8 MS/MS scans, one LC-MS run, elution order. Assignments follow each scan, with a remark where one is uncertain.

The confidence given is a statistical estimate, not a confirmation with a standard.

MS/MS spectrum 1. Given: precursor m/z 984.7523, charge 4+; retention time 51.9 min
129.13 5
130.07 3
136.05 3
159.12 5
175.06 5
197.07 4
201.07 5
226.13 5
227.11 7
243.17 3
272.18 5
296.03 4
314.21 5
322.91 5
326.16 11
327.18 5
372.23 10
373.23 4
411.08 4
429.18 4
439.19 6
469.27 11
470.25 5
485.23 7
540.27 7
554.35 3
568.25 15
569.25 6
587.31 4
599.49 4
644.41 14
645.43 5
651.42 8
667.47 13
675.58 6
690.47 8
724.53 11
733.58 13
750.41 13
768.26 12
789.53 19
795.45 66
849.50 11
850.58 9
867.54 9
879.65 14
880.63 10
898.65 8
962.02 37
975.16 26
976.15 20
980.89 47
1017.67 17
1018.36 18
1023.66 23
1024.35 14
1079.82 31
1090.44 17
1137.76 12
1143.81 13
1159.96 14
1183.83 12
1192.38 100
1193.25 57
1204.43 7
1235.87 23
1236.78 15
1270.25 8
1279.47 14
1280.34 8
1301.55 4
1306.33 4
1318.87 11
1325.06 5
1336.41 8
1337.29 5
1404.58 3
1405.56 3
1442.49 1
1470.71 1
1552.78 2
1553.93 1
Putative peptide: VPEIEVTVEGPNNSSPQTSAVRTPTQTN[Deamidated]GSNVPFKPR (35%); or VPEIEVTVEGPNNSSPQTSAVRTPTQTNGSNVPFKPR with an M+1 precursor (25%); or VPEIEVTVEGPNN[Deamidated]SSPQTSAVRTPTQTNGSNVPFKPR (10%); or VPEIEVTVEGPN[Deamidated]NSSPQTSAVRTPTQTNGSNVPFKPR (10%)
A deamidated peptide is hard to tell from a heavier isotope of the unmodified one.
Measured neutral mass: 3934.980 Da
Explained peaks, taking the likeliest candidate:
ion	m/z
y1	175.06
y2	272.18
y5	644.41
y5^2	322.91
y6^2	372.23
y7^2	429.18
y20^2	1079.82
y22^2	1192.38
y22^3	795.45
y27^3	962.02
y34^3	1204.43
b2	197.07
b3	326.16
b4	439.19
b5	568.25
b6	667.47
b7	768.26
b8	867.54
b14^2	733.58
b15	1552.78
y22-18^2	1183.83
b7-18	750.41
b8-18	849.50
b22-18^2	1137.76
b5 iso1	569.25
y5 iso1	645.43
b15 iso1	1553.93

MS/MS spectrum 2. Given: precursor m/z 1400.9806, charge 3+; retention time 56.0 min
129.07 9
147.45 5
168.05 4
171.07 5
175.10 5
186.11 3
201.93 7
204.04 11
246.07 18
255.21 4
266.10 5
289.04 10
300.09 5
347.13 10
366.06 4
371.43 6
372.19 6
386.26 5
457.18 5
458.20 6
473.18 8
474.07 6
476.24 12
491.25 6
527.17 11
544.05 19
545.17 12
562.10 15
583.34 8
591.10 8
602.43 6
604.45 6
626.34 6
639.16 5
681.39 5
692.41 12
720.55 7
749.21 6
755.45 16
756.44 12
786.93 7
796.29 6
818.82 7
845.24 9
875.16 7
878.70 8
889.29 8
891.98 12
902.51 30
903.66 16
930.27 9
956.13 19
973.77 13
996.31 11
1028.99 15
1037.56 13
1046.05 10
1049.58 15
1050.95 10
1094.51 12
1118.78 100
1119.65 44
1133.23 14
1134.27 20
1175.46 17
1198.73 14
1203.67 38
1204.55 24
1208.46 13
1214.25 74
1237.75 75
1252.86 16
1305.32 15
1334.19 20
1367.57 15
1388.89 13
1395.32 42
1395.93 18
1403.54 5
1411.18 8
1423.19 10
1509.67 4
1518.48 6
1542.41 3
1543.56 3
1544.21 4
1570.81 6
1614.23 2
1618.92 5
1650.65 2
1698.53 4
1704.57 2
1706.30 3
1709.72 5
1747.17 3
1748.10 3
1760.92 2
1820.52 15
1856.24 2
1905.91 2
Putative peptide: SNSSDAPGEESSSETEKEIPVEQKEGAFSN[Deamidated]FPISEETVK (50%); or SNSSDAPGEESSSETEKEIPVEQ[Deamidated]KEGAFSNFPISEETVK (30%)
The peaks do not settle the modification site.
Protein: Nucleolar RNA helicase 2 (Ddx21, Q9JIK5) | Measured neutral mass: 4199.920 Da
Explained peaks, taking the likeliest candidate:
ion	m/z
y2	246.07
y3	347.13
y4	476.24
y6	692.41
y8	902.51
y9	1049.58
y11^2	626.34
y20^2	1118.78
y21^2	1175.46
y28^2	1570.81
y33^2	1820.52
y33^3	1214.25
y34^3	1237.75
y36^3	1305.32
y37^3	1334.19
b2	201.93
b3	289.04
b5	491.25
b6	562.10
b9	845.24
b32^3	1133.23
y1-18	129.07
y4-18	458.20
y14-17	1509.67
b5-18	473.18
b6-18	544.05
b17-18	1704.57
parent-18^3	1395.32
y8 iso1	903.66

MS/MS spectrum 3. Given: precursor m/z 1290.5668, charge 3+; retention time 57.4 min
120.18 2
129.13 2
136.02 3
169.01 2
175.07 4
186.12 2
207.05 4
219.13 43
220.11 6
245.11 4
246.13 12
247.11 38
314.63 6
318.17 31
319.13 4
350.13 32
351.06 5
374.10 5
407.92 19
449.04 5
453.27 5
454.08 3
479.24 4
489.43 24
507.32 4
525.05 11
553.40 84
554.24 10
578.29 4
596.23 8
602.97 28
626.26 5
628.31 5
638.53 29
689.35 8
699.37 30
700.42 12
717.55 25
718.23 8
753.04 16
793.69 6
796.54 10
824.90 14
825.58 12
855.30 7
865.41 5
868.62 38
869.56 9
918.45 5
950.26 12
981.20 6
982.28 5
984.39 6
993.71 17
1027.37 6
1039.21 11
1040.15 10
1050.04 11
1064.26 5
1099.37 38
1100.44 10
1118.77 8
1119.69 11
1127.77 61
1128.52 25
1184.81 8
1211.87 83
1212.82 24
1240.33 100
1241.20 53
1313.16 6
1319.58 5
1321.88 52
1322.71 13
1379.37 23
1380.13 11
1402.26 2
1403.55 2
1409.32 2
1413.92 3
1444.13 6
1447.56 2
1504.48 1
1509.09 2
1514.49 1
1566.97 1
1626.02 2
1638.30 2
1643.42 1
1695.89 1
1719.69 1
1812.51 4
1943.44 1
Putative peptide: FVAYDEEEEDYGPAGPNSYSGSAGTAVGAYDAPREAR with an M+1 precursor (45%); or FVAYDEEEEDYGPAGPN[Deamidated]SYSGSAGTAVGAYDAPREAR (35%)
A deamidated peptide is hard to tell from a heavier isotope of the unmodified one.
Measured neutral mass: 3868.679 Da (M+1 peak)
Explained peaks, taking the likeliest candidate:
ion	m/z
y1	175.07
y2	246.13
y5	628.31
y5^2	314.63
y6	699.37
y6^2	350.13
y7^2	407.92
y8^2	489.43
y9^2	525.05
y10^2	553.40
y11^2	602.97
y12^2	638.53
y14^2	717.55
y15^2	753.04
y17^2	824.90
y18^2	868.62
y19^2	950.26
y20^2	993.71
y22^2	1099.37
y23^2	1127.77
y25^2	1211.87
y26^2	1240.33
y27^2	1321.88
y28^2	1379.37
y34^3	1184.81
b2	247.11
b3	318.17
b5	596.23
b12	1447.56
y23-18^2	1118.77
b5-18	578.29
b28-18^2	1402.26
a2	219.13
a4	453.27
y16^2 or y7-18	796.54
immonium Y	136.02
y6 iso1	700.42

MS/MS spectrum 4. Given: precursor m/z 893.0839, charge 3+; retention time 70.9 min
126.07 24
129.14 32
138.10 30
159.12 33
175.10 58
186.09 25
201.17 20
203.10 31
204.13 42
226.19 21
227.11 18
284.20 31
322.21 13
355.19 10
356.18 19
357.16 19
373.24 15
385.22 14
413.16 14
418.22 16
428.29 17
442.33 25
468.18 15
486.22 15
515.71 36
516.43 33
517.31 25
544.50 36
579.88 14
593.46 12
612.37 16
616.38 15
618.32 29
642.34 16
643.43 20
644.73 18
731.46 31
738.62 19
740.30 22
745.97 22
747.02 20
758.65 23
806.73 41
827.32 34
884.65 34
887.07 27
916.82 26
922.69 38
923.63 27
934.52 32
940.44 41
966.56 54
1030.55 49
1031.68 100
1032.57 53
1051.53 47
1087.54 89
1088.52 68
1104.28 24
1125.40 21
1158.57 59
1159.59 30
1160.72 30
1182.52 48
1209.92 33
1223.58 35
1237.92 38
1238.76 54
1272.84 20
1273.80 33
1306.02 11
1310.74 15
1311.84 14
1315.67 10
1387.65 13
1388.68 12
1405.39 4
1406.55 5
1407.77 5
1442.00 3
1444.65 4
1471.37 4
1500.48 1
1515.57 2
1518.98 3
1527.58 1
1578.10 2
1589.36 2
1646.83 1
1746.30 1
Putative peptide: no reliable match
Measured neutral mass: 2676.230 Da

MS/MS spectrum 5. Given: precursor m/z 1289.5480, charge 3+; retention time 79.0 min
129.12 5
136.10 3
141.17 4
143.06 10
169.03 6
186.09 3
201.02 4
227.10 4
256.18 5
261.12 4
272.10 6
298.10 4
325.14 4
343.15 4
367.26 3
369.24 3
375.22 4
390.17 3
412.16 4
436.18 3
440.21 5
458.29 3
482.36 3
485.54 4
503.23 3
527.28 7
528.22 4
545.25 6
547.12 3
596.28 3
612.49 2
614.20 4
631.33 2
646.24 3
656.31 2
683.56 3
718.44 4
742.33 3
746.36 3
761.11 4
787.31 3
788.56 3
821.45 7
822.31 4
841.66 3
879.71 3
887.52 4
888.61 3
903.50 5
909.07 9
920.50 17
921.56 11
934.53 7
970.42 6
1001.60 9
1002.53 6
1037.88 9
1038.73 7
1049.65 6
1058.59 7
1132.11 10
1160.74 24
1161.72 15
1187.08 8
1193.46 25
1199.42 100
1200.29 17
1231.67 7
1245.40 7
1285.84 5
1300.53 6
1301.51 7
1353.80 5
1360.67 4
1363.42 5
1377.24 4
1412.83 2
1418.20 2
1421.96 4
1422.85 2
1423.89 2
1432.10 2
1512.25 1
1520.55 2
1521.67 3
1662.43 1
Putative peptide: AAEPASSSDTDDDDNLFLTQHDPQ[Deamidated]DMDLCSQLENK (70%); or AAEPASSSDTDDDDNLFLTQ[Deamidated]HDPQDMDLCSQLENK (15%)
Protein: Probable helicase senataxin (Setx, A2AKX3) | Measured neutral mass: 3865.622 Da
Explained peaks, taking the likeliest candidate:
ion	m/z
y2	261.12
y3	390.17
y4	503.23
y5	631.33
y6	718.44
y7	821.45
y8	934.53
y13	1521.67
y15^2	887.52
y18^2	1058.59
y19^2	1132.11
y23^2	1360.67
y24^2	1418.20
y32^3	1199.42
b2	143.06
b3	272.10
b4	369.24
b5	440.21
b6	527.28
y1-18	129.12
y32-18^3	1193.46
b7-18	596.28
y7 iso1	822.31

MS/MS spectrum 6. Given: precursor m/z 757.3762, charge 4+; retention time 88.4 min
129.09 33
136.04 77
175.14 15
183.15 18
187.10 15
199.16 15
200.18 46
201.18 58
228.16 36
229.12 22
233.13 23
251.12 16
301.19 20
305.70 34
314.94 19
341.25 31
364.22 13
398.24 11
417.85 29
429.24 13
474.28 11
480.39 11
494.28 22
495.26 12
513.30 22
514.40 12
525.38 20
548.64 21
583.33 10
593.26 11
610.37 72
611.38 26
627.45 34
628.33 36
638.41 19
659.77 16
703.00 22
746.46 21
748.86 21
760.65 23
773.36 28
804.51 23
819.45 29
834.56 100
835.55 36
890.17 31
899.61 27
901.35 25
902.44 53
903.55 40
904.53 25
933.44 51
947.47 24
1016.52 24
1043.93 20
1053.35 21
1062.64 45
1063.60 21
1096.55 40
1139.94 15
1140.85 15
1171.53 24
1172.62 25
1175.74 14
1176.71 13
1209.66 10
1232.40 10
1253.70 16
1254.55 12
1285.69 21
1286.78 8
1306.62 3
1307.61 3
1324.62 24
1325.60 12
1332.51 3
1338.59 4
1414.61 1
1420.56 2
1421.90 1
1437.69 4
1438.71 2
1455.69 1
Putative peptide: not identified
Measured neutral mass: 3025.476 Da

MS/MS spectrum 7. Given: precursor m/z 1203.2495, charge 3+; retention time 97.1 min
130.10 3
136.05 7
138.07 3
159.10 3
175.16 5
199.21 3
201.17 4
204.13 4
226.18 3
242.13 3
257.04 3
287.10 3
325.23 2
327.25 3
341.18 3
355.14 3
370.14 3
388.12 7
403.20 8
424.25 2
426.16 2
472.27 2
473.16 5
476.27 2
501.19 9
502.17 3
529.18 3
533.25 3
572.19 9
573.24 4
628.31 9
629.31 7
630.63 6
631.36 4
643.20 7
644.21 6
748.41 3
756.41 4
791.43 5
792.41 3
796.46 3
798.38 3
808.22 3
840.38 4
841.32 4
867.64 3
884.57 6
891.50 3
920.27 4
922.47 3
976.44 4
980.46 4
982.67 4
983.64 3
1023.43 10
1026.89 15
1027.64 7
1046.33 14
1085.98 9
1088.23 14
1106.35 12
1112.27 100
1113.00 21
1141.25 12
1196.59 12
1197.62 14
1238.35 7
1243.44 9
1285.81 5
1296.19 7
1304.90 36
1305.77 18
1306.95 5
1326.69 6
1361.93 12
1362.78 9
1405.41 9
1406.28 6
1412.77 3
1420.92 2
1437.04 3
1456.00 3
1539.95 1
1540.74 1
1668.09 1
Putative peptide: WSPTGPATSNPNSNIMLASASFDSTVRLWDVER with an M+1 precursor (80%); or WSPTGPATSN[Deamidated]PNSNIMLASASFDSTVRLWDVER (5%)
A deamidated peptide is hard to tell from a heavier isotope of the unmodified one.
Protein: F-box-like/WD repeat-containing protein TBL1X (Tbl1x, Q9QXE7) | Measured neutral mass: 3606.727 Da (M+1 peak)
Explained peaks, taking the likeliest candidate:
ion	m/z
y1	175.16
y3	403.20
y17^2	976.44
y23^2	1304.90
y24^2	1361.93
y25^2	1405.41
y26^2	1456.00
y28^3	1026.89
y29^3	1046.33
y31^3	1112.27
y32^3	1141.25
b4	472.27
b5	529.18
b8	798.38
y2-17	287.10
y4-17 or a5	501.19
y31-17^3 or y31-18^3	1106.35

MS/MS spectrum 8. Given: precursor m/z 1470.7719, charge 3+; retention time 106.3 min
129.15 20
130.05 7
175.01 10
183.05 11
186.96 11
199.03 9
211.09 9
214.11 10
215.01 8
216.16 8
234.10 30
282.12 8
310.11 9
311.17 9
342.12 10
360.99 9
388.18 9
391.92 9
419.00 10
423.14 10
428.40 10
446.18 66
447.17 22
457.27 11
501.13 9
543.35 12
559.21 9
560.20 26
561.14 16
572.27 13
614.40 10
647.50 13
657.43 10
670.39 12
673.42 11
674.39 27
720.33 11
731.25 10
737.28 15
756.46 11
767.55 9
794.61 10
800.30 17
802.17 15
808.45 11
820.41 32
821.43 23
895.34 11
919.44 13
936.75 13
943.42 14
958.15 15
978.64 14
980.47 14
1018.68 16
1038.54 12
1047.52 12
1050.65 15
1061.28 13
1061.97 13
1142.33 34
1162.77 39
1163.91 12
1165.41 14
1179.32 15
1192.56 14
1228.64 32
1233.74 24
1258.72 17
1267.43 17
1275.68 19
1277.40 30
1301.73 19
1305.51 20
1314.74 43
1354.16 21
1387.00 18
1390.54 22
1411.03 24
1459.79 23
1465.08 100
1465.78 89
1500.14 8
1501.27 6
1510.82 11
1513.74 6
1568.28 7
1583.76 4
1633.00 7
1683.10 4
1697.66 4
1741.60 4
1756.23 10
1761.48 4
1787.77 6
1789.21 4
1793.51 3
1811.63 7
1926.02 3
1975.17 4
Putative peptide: QIIDQDKHALLDVTPNAVDRLNYAQ[Deamidated]WYPIVVFLNPDSK (15%); or QIIDQDKHALLDVTPNAVDRLN[Deamidated]YAQWYPIVVFLNPDSK (10%); or QIIDQDKHALLDVTPNAVDRLNYAQWYPIVVFLNPDSK with an M+1 precursor (5%)
Measured neutral mass: 4409.294 Da
Explained peaks, taking the likeliest candidate:
ion	m/z
y2	234.10
y3^2	175.01
y4	446.18
y5	560.20
y6	673.42
y7	820.41
y8	919.44
y11	1228.64
y19^2	1162.77
y22^2	1305.51
y24^2	1411.03
y27^2	1568.28
y34^3	1314.74
b11	1275.68
b33^2	1926.02
y1-18	129.15
y2-18	216.16
b11-17	1258.72
a2	214.11
y36^3 or b12	1390.54
parent-18^3	1465.08
y4 iso1	447.17

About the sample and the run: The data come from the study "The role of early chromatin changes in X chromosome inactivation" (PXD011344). organism=Mus musculus. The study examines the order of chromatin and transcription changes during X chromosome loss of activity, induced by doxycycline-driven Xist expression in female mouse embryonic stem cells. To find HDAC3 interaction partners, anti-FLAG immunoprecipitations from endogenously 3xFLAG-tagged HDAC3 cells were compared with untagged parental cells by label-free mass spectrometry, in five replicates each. Conditions of this sample: strain: TX1072 female embryonic stem cell line or derived clone; material: embryonic stem cell nuclear extract; extract: anti-FLAG immunoprecipitation, on-bead digest. Digestion was done with trypsin. Mass spectrometer Orbitrap Fusion, fragmentation HCD. Fragment m/z values are accurate only to about 0.5.